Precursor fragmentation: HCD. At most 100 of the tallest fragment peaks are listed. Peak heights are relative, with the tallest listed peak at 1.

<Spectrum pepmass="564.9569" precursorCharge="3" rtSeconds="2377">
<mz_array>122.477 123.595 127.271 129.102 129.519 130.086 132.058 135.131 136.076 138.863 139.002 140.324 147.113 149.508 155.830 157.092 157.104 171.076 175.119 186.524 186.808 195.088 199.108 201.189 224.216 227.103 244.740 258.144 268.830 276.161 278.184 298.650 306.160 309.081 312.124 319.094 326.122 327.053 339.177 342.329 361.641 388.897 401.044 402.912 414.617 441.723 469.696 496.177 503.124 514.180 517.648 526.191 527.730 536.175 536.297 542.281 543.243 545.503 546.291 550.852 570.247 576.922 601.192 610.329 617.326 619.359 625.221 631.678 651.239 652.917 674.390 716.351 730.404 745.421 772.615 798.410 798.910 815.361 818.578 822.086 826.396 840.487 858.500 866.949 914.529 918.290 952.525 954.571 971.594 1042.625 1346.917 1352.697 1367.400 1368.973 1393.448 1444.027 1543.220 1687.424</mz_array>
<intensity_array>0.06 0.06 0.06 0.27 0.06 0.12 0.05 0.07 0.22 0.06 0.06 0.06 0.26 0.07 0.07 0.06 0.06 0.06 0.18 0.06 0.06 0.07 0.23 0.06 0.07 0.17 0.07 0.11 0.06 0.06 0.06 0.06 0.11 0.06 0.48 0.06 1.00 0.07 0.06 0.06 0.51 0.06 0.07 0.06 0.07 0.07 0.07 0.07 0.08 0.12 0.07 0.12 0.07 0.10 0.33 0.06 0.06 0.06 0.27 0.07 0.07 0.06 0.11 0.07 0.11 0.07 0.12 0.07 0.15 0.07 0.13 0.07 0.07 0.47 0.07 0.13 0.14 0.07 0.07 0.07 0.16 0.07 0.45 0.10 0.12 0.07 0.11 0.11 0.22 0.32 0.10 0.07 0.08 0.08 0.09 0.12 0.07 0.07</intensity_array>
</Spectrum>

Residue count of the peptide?
It has 15 residues.

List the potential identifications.
1. PEDDGHALLAERIEK, very strong

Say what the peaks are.
mz,ion
129.102,y1-H2O
130.086,y1-NH3
147.113,y1
199.108,a2
227.103,b2
258.144,y2-H2O
276.161,y2
326.122,b6++
361.641,b7++
496.177,b5-H2O
514.180,b5
651.239,b6
674.390,y5
745.421,y6
798.410,y14++
798.910,y14++ 13C
840.487,y7-H2O
858.500,y7
954.571,y8-NH3
971.594,y8
1042.625,y9

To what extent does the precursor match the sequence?
We calculate m/z 564.9566, so the error is +0.6 ppm.

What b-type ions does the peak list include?
b2, b5, b6 and b7.

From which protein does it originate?
A-kinase anchor protein 12 (AKAP12, Q02952), residues 1676 to 1690.

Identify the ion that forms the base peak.
The ion b6++ accounts for m/z 326.122: the first 6 residues (PEDDGH), charge 2+.